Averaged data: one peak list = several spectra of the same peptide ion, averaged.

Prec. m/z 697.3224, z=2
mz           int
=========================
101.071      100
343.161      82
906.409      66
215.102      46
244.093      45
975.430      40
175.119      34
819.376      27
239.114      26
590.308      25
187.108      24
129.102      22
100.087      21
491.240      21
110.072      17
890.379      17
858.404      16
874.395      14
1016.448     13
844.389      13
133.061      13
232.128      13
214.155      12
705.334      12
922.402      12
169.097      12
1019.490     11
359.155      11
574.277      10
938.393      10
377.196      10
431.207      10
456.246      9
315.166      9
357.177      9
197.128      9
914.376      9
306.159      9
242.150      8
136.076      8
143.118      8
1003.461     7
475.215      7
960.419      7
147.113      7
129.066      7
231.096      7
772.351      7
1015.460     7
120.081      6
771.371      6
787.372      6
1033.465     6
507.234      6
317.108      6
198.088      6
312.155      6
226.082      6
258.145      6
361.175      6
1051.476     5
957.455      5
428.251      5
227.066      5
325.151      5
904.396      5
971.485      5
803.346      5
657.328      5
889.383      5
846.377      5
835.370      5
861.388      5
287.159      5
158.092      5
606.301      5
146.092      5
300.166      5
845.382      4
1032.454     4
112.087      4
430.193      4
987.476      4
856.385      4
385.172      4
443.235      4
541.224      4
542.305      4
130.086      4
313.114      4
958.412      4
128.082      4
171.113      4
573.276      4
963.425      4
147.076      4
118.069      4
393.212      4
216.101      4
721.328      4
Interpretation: VDQL[+31.9898]SNDVNAMR [99%]
Modified residues: dioxidation on L4; Formula: C54H92N18O23S; Organism: Escherichia coli
Explained peaks: y1+ (175.12), y2+ (306.16), y3+ (377.20), y4+ (491.24), y5+ (590.31), y6+ (705.33), y7+ (819.38), y8+ (906.41), y9+ (1051.48), b2+ (215.10), b3+ (343.16), y1-NH3+ (158.09), y5-NH3+ (573.28), y8-NH3+ (889.38), y9-H2O+ (1033.47), b3-H2O+ (325.15), a2+ (187.11), a3+ (315.17), int SND (317.11), int QL[+31.9898]S (361.18), int QL[+31.9898]SN (475.22), Imm-Q (101.07), Imm-R-NH3 (112.09)

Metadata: The sample under study is from Escherichia coli. Ions fragmented via HCD.